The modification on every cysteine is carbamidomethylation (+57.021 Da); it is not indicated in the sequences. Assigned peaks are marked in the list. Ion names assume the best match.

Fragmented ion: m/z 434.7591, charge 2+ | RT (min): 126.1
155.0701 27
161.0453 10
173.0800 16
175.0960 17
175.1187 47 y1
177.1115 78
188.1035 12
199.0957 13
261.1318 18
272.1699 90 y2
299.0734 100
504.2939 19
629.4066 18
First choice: RAQLGAPR
Certainty: 90%
Lower-ranked matches: nothing close
Modifications: none
Precursor mass error: -0.3 ppm
Intensity explained: 29%
Bond coverage: 2 of 7
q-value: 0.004
Source protein: Uncharacterized protein (IPC1295_30020, A0A7M2ZLR7)
Location: 30-37
Observed mass: 867.504 Da
Residues the ladder does not order: R1-A6

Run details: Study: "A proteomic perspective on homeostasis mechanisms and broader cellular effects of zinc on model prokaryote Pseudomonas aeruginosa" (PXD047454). The sample derives from Pseudomonas aeruginosa PAO1. The protease here was trypsin. Note that the instrument was Q Exactive.